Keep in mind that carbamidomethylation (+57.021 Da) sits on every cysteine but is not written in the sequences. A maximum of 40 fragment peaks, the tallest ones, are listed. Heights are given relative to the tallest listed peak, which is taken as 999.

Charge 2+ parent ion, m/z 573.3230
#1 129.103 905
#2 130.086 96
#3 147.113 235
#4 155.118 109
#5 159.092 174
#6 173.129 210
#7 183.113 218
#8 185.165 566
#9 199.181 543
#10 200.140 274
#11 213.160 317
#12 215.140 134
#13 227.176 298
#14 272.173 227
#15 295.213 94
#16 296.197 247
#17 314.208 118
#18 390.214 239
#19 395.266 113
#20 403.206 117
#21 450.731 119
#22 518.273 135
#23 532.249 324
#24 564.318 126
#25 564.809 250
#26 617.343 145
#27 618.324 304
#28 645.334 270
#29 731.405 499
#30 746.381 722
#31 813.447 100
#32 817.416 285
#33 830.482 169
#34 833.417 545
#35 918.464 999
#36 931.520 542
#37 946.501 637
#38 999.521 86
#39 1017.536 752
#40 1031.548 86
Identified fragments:
ion	m/z
y1-H2O	129.103
y1-NH3	130.086
y1	147.113
immonium W	159.092
b2-NH3	183.113
b2	200.140
b3-H2O	295.213
b3-NH3	296.197
y3	390.214
y4	518.273
precursor-H2O++	564.318
precursor-NH3++	564.809
y5	617.343
y6	746.381
b8	813.447
y7	833.417
y8	946.501
b9	999.521
y9	1017.536
Leading candidate: KALSEVQGWK
Confidence: confident, 99%
Elemental formula: C52H84N14O15
Theoretical neutral mass: 1144.6241 Da
Precursor error: +6.4 ppm
Matched intensity: 48%
Bond coverage: 9 of 9
Measured neutral mass: 1144.631 Da
Order taken from the database: none

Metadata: Derived from Homo sapiens. Fragmented by HCD.